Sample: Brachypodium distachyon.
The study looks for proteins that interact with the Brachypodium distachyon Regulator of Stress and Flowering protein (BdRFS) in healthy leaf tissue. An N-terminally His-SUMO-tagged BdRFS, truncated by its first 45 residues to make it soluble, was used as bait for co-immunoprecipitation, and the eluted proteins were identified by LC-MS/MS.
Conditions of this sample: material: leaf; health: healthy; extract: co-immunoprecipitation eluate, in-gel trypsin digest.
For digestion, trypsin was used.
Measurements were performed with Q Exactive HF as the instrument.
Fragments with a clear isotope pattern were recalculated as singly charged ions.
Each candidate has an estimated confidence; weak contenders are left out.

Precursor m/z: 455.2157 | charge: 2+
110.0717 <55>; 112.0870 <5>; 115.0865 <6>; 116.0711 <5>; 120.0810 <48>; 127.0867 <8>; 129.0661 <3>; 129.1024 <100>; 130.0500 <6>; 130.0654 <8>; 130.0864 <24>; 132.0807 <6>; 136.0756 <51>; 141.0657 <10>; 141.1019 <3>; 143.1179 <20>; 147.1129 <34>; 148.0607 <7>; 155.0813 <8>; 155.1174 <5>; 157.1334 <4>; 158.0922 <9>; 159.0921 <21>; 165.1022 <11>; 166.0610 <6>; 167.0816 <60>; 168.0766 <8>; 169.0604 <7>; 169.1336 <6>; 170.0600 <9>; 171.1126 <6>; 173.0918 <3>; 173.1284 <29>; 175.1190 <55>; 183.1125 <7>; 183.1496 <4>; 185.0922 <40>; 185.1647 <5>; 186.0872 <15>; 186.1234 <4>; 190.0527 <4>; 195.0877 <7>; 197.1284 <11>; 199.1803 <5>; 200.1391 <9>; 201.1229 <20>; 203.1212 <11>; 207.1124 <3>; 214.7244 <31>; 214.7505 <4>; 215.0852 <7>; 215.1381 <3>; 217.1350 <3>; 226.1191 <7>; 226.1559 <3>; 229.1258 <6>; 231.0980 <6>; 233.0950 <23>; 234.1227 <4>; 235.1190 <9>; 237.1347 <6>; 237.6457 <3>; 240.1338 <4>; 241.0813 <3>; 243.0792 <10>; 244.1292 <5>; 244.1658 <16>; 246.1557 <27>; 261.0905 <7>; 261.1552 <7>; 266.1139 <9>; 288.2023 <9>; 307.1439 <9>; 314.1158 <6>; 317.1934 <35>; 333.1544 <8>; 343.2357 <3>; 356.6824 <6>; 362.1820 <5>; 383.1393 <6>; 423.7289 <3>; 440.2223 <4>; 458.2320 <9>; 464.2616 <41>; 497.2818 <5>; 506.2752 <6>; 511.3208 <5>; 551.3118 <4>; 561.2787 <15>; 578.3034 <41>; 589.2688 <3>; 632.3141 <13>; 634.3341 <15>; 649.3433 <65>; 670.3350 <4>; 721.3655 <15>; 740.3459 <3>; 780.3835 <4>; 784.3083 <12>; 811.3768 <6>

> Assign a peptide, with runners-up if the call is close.
EMANFAAR (almost certain)

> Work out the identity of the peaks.
112.09  imm. R-NH3
120.08  imm. F
158.09  y1-NH3
175.12  y1
233.10  a2
243.08  b2-H2O
246.16  y2
261.09  b2
314.12  b3-H2O
317.19  y3
333.15  internal-ANF
464.26  y4
561.28  y5-NH3
578.30  y5
632.31  y6-NH3
649.34  y6
780.38  y7

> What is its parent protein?
Adenylosuccinate lyase (LOC100825138, I1H648), residues 250 to 257.

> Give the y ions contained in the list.
y1, y2, y3, y4, y5, y6 and y7.

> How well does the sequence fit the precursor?
Against the calculated m/z of 455.2160, the error is -0.6 ppm.

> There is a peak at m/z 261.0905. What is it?
The m/z 261.0905 peak is b2, meaning the first 2 residues (EM), charge 1+.